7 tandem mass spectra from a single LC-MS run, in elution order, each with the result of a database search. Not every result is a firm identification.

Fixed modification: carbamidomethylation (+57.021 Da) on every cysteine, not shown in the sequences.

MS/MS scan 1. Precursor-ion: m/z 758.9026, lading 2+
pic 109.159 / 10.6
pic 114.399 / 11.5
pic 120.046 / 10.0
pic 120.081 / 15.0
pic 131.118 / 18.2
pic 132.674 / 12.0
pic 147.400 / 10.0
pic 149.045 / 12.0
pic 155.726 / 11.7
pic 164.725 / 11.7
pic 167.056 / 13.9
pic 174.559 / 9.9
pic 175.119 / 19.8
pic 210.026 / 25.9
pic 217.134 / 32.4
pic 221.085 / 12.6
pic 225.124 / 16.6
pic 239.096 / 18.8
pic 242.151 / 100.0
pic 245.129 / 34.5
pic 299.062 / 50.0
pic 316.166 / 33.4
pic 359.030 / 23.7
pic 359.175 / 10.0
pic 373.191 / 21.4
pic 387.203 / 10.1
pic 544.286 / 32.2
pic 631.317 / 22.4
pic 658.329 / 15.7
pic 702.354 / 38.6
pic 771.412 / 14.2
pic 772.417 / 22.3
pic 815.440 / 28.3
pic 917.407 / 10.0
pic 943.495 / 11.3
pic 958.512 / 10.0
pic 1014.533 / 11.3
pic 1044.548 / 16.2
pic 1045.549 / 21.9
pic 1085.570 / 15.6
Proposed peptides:
- IQMVSSVINPGGASR selected as M+1 0.99
Calculated mass: 1514.7875 Da; Share of listed intensity explained: 39%
Ion assignments:
ion	m/z
y1	175.12
y6	544.29
y7	658.33
y8	771.41
y11	1044.55
b2	242.15
b3	373.19
y3-NH3	316.17
b2-NH3	225.12
int(QMV)	359.18
y8 isotope	772.42
y11 isotope	1045.55

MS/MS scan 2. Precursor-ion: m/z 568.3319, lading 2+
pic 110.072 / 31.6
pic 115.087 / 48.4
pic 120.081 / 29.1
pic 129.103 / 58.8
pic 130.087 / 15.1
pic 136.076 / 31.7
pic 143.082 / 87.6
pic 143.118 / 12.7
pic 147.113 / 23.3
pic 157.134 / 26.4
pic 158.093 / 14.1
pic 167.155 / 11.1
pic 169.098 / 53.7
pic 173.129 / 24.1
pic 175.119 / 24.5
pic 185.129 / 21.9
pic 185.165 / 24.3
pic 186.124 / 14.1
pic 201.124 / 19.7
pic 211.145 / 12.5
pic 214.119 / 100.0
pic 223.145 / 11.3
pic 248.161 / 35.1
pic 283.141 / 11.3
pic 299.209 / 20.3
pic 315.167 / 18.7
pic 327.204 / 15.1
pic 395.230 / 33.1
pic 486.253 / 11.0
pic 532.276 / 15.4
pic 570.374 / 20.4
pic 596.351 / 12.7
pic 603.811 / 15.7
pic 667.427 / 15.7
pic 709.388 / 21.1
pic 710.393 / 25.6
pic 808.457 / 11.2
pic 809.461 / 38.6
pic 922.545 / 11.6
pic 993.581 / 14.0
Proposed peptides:
- AAALVNSIFTK selected as M+1 0.99
Calculated mass: 1133.6445 Da; Share of listed intensity explained: 66%
Ion assignments:
ion	m/z
y1	147.11
y2	248.16
y3	395.23
y6	709.39
y7	808.46
b2	143.08
b3	214.12
b4	327.20
y1-H2O	129.10
y1-NH3	130.09
a2	115.09
a3	186.12
a4	299.21
int(AL-CO)	157.13
int(SI-CO)	173.13
int(AL)	185.13
int(SI)	201.12
int(NSI)	315.17
Imm-F	120.08
y6 isotope	710.39
y7 isotope	809.46

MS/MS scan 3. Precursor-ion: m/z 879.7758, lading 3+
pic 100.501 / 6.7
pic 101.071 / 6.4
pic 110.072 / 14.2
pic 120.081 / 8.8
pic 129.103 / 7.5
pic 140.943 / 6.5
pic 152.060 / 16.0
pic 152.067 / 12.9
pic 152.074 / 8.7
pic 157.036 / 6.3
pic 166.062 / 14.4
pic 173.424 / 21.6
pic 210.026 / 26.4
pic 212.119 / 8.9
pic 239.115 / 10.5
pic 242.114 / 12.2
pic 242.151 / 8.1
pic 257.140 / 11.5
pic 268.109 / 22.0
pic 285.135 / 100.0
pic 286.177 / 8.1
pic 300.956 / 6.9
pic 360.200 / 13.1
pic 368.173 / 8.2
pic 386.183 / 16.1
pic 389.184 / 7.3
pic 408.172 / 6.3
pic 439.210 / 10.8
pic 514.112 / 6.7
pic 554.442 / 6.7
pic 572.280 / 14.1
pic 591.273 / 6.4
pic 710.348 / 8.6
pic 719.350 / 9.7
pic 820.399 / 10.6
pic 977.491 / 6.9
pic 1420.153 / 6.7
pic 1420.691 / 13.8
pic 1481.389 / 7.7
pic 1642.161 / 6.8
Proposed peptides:
- FHTALFSTAIQPSETGKTFPDNAR selected as M+1 0.90
Calculated mass: 2635.3031 Da; Share of listed intensity explained: 51%
Ion assignments:
ion	m/z
y3	360.20
y5	572.28
y6	719.35
y7	820.40
y13 2+	710.35
b2	285.14
b3	386.18
b3-H2O	368.17
b4-H2O	439.21
a2	257.14
int(HT)	239.12
int(IQ)	242.15
int(TAL)	286.18
Imm-Q	101.07
Imm-H	110.07
Imm-F	120.08

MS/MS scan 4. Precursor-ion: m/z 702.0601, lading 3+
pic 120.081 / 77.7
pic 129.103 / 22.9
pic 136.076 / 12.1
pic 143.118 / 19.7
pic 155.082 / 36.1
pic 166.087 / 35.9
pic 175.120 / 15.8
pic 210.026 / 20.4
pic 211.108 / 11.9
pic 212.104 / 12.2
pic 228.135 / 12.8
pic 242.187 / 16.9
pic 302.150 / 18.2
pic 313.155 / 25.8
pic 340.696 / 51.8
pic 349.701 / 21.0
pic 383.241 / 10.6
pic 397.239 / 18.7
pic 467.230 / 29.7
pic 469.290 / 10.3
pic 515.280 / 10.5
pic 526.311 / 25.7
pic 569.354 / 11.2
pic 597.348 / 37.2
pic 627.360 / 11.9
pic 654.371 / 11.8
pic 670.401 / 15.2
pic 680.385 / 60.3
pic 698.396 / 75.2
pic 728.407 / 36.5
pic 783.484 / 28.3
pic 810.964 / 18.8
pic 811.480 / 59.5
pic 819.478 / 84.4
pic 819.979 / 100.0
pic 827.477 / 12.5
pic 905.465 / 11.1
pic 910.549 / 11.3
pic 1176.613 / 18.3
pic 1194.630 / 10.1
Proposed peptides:
- RVGVSGAAIRILTGELGDYR selected as M+1 0.45
- something unlisted 0.55
Ion assignments:
ion	m/z
y1	175.12
b7	627.36
b8	698.40
b8 2+	349.70
b9	811.48
b2-NH3 2+	120.08
b8-H2O	680.39
b8-H2O 2+	340.70
b9-H2O 2+	397.24
a8	670.40
a9	783.48
Imm-Y	136.08

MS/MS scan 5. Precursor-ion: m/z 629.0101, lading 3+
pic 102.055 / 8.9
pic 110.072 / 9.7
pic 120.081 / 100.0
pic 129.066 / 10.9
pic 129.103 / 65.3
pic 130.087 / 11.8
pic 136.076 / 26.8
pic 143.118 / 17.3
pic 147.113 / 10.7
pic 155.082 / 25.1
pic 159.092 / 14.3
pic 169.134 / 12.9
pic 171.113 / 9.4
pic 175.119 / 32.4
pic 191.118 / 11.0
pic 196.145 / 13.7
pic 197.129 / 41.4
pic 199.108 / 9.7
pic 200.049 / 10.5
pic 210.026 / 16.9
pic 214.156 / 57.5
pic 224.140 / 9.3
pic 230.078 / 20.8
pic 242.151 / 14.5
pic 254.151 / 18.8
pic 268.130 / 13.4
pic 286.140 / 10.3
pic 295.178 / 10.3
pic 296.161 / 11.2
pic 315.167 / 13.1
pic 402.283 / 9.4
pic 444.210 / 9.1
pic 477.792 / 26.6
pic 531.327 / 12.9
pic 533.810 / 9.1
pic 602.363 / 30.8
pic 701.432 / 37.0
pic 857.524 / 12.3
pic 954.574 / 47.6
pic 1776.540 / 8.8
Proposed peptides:
- QIAFN[+0.9840]GGLEPGVVAEKVR 0.90
Calculated mass: 1884.0105 Da; Error: -1.1 ppm; Share of listed intensity explained: 61%
Ion assignments:
ion	m/z
y1	175.12
y3	402.28
y4	531.33
y5	602.36
y6	701.43
y8	857.52
y9	954.57
y9 2+	477.79
b2	242.15
b2-H2O	224.14
b3-H2O	295.18
b3-NH3	296.16
a2	214.16
int(GL-CO)	143.12
int(PG)	155.08
int(GL)	171.11
int(N[+0.9840]GG)	230.08
int(PGV)	254.15
Imm-E	102.06
Imm-F	120.08

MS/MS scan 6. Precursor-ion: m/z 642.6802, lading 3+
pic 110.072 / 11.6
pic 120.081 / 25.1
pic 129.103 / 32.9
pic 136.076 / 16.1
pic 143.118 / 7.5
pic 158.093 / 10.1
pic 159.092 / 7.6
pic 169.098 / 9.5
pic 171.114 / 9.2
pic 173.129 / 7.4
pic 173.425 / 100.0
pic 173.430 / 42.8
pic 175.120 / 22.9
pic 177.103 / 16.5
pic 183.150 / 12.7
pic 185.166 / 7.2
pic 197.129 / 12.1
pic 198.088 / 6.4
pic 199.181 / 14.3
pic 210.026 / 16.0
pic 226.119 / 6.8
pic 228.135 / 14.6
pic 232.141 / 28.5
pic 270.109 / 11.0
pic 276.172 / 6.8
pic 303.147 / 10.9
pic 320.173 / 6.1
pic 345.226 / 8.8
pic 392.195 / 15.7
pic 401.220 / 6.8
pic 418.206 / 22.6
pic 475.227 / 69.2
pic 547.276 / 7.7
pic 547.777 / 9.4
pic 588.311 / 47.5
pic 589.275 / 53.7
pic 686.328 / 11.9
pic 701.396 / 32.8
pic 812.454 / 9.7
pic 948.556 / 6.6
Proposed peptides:
- YRPGDPPLAGSLLIGGEGR selected as M+1 0.99
Calculated mass: 1924.0167 Da; Share of listed intensity explained: 53%
Ion assignments:
ion	m/z
y1	175.12
y2	232.14
y4	418.21
y5	475.23
y6	588.31
y7	701.40
b2	320.17
b5	589.28
b6	686.33
b7 2+	392.20
y1-NH3	158.09
b2-NH3	303.15
b11-H2O 2+	547.28
int(IG-CO)	143.12
int(IG)	171.11
int(IGG)	228.14
int(PGD)	270.11
Imm-Y	136.08
b11-H2O 2+ isotope	547.78

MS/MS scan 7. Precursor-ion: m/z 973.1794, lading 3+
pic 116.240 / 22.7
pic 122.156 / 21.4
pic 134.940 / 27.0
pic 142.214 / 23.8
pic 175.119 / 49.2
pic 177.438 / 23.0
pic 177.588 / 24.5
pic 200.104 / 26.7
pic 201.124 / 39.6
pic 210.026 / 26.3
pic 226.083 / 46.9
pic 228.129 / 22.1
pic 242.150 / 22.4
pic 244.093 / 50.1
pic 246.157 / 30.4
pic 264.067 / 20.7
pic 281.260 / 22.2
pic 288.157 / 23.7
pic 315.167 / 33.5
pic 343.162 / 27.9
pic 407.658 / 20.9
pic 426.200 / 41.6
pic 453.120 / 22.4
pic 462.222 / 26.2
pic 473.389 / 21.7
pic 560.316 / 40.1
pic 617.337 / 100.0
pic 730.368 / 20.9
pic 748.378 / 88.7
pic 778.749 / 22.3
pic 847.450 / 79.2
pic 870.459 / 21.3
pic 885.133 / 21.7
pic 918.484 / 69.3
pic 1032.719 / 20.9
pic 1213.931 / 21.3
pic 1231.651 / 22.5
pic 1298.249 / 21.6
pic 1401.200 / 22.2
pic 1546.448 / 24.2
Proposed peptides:
- SSSVTPSRPTTGTAQIGVTGLAVMGSNIAR selected as M+1 0.90
Calculated mass: 2915.5135 Da; Share of listed intensity explained: 55%
Ion assignments:
ion	m/z
y1	175.12
y2	246.16
y5	560.32
y6	617.34
y7	748.38
y8	847.45
y9	918.48
b5	462.22
y7-H2O	730.37
b3-H2O	244.09
b4-H2O	343.16
int(AQ)	200.10
int(VT)	201.12
int(QI)	242.15
int(SVT)	288.16
int(SNI)	315.17

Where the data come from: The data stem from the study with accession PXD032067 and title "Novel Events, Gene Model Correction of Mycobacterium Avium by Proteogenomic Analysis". The sample material stems from Mycobacterium avium 104. Deep proteomic and proteogenomic characterisation of Mycobacterium avium strain 104 grown to mid-log phase, to identify novel peptides, correct gene models and detect variant proteins. A pool of three biological replicate cultures was fractionated into 12 basic reversed-phase fractions and analysed by DDA in technical triplicate; unfractionated digests were analysed by DIA to validate a spectral library. Experimental condition: strain: 104 (cyan fluorescent protein plasmid); material: cells (cell pellet lysate); medium: 7H9 with albumin dextrose catalase, glycerol, Tween80, kanamycin; time: mid-log phase. Digested with trypsin. Note that the instrument was Orbitrap Fusion.